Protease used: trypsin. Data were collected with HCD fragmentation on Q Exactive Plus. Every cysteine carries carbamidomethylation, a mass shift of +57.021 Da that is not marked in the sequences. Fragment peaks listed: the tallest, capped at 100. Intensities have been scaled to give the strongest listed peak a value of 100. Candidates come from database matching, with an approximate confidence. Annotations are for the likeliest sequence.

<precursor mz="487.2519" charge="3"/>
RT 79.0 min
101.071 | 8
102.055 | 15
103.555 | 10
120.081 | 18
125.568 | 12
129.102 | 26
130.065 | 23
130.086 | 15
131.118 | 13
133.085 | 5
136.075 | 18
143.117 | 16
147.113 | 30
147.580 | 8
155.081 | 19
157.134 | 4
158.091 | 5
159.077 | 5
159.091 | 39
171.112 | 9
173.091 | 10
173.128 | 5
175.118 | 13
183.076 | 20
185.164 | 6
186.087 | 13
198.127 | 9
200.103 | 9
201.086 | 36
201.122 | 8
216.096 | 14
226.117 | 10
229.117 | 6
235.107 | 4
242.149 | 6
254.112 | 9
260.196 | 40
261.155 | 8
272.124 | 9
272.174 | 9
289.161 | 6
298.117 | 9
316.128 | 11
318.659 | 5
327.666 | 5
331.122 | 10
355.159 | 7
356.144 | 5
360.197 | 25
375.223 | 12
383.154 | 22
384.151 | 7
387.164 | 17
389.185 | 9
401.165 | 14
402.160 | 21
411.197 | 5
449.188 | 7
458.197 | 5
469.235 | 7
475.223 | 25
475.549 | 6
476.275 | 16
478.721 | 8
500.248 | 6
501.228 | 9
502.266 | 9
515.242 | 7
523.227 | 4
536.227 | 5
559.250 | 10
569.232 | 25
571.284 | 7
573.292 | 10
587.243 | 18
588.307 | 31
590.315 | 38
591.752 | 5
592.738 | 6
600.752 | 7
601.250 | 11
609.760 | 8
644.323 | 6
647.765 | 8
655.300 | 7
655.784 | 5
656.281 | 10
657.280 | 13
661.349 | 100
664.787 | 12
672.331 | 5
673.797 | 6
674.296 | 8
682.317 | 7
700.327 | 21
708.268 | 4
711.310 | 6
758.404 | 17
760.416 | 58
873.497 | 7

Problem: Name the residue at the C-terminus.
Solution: The residue is lysine (K).

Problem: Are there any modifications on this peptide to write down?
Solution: None.

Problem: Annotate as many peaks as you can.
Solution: 147.113 is y1 +K, 260.196 is y2 +I, 375.223 is y3 +D, 476.275 is y4 +T, 590.315 is y5 +N, 661.349 is y6 +A, 760.416 is y7 +V, 873.497 is y8 +L, 201.086 is b2 +EA, 272.124 is b3 +A, 401.165 is b4 +E, 587.243 is b5 +W, 700.327 is b6 +L, 129.102 is y1-H2O, 130.086 is y1-NH3, 644.323 is y6-NH3, 183.076 is b2-H2O, 254.112 is b3-H2O, 383.154 is b4-H2O, 569.232 is b5-H2O, 682.317 is b6-H2O, 102.055 is a1, 173.091 is a2, 559.250 is a5, 672.331 is a6, 143.117 is int. VA-CO, 158.091 is int. AN-CO, 171.112 is int. VA, 186.087 is int. AN, 201.122 is int. DI-CO, 216.096 is int. NT, 229.117 is int. DI, 298.117 is int. EW-H2O, 316.128 is int. EW, 331.122 is int. NTD, 387.164 is int. AEW, 402.160 is int. ANTD, 500.248 is int. AEWL, 159.091 is immonium W

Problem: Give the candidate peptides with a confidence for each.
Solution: EAAEWLVANTDIK [very strong]

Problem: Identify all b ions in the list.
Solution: b2, b3, b4, b5 and b6.

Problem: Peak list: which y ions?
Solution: y1, y2, y3, y4, y5, y6, y7 and y8.